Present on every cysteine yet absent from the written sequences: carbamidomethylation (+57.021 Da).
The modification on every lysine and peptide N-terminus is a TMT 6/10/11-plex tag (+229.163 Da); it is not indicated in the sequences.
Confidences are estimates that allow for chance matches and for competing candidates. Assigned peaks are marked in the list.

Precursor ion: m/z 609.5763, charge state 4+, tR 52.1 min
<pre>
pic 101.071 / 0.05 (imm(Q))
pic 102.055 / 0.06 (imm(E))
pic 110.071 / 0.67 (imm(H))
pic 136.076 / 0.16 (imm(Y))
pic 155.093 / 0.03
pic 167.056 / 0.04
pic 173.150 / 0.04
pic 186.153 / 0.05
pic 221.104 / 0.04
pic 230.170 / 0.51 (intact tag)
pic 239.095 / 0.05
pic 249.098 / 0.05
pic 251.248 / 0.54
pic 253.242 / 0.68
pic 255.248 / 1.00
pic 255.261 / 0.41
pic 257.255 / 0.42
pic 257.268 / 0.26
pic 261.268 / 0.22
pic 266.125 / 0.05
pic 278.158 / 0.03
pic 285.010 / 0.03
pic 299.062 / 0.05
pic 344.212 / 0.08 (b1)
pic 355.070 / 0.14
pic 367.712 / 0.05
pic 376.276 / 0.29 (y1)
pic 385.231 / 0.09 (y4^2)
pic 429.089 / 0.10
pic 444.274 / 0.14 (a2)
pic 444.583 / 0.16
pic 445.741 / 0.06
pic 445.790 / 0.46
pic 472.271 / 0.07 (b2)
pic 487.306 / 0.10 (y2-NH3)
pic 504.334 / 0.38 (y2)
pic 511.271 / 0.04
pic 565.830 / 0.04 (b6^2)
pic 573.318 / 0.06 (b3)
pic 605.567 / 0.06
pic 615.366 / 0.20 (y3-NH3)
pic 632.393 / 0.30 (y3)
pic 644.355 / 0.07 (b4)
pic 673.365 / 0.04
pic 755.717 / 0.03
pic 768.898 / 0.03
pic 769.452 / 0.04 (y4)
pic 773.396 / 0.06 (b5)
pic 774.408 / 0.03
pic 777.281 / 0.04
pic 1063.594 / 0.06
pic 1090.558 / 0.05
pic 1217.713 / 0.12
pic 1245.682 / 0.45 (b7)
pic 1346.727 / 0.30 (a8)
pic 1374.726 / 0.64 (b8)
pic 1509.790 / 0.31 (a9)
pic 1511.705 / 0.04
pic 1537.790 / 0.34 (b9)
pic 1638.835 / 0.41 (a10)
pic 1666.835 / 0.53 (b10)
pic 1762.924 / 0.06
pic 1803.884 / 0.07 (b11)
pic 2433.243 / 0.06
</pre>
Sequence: NQTAEKDEYEHQQK, 0.99
Modifications: only the fixed ones
Elemental formula: C96[13C]12H170N25[15N]3O35
Calculated monoisotopic mass: 2434.2697 Da
Precursor mass error: +2.6 ppm
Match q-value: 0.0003
Protein match: Heat shock protein 8 (A0A3Q2C716)
Protein positions: 584-597
Precursor neutral mass: 2434.276 Da

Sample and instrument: Sampled organism(s): Cyprinodon variegatus. Sample conditions: run type: fraction series; material: liver; sex: male; TMT mix: 5 ethinyl estradiol 100 ng/L pools and 5 solvent control (DMSO) pools; time: 7 days exposure. Digestion enzyme: trypsin. Instrument for these spectra: LTQ Orbitrap Elite.